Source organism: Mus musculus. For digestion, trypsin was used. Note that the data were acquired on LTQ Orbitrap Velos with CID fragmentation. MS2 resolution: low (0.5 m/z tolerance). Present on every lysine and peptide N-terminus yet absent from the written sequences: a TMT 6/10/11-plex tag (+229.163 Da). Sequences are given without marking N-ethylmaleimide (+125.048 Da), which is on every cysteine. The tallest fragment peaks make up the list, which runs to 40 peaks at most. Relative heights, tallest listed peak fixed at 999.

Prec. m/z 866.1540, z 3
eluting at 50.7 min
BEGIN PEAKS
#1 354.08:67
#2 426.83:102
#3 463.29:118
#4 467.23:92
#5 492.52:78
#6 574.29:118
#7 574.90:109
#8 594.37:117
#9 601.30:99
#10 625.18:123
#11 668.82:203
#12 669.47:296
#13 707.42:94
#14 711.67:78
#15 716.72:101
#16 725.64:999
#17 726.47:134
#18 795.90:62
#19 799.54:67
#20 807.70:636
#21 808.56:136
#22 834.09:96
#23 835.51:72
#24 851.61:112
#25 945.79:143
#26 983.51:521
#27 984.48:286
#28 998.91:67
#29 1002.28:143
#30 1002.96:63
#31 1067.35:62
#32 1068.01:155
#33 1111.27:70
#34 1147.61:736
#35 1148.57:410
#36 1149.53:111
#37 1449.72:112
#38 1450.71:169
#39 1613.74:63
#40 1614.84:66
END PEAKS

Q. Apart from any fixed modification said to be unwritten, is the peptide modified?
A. Modifications to report: none.

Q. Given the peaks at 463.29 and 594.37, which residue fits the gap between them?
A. gap=131.08; residue=methionine (M); residue mass=131.04

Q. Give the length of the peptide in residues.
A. The peptide is 19 residues long.

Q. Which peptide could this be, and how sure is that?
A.
1. FSHPTALPQQLPSQQLMSK	99%

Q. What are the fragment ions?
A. y2 = 463.29 | y3 = 594.37 | y4 = 707.42 | y4++ = 354.08 | y5 = 835.51 | y8 = 1147.61 | y8++ = 574.29 | y12 = 1613.74 | y12++ = 807.70 | y16++ = 998.91 | y17+++ = 711.67 | b3 = 601.30 | b5 = 799.54 | b7 = 983.51 | b7++ = 492.52 | b10++ = 668.82 | b11 = 1449.72 | b11++ = 725.64 | b15++ = 945.79 | b16++ = 1002.28 | b17++ = 1068.01 | b18++ = 1111.27 | b6-H2O++ = 426.83 | b11-H2O++ or b11-NH3++ = 716.72 | b7 isotope = 984.48 | y8 isotope = 1148.57 | y12 isotope = 1614.84

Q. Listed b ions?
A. b3, b5, b7, b10, b11, b15, b16, b17 and b18.

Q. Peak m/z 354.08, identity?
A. The ion y4++ accounts for m/z 354.08: the last 4 residues (LMSK), charge 2+.